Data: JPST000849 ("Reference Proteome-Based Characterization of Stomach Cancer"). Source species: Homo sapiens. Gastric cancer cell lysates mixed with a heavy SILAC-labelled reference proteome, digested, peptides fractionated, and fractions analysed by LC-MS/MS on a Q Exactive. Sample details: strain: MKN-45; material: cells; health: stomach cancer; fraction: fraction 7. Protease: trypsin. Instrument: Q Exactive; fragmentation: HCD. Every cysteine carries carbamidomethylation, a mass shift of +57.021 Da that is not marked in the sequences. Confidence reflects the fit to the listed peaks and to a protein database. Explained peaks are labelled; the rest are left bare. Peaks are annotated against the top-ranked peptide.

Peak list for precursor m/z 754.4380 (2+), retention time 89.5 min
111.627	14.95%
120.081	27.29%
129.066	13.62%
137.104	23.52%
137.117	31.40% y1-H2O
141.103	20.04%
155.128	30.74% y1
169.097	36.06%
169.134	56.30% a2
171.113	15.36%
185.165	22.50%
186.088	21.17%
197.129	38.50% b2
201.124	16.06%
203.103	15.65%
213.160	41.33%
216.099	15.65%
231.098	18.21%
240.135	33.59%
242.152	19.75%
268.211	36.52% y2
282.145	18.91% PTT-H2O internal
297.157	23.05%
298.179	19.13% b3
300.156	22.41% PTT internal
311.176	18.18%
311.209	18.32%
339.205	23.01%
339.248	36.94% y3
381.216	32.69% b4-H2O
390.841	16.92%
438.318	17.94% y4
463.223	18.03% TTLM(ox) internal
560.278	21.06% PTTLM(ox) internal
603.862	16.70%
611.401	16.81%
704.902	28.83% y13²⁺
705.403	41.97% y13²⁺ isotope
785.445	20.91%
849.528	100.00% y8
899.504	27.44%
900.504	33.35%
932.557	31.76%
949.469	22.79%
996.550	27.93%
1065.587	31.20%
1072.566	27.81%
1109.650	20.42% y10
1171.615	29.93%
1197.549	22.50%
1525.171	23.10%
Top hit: VPTTLM(ox)PVNTVALK(+8)
P(correct): 0.99
Alternative assignments: n/a
Mass error: +2.9 ppm; Intensity explained: 42%; Bonds covered: 9 of 13; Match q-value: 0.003; Protein: Mitochondrial antiviral-signaling protein (MAVS, Q7Z434); Protein's organism: Homo sapiens; Observed mass: 1506.861 Da; Stretches of unproven order: L5-M6, P7-T10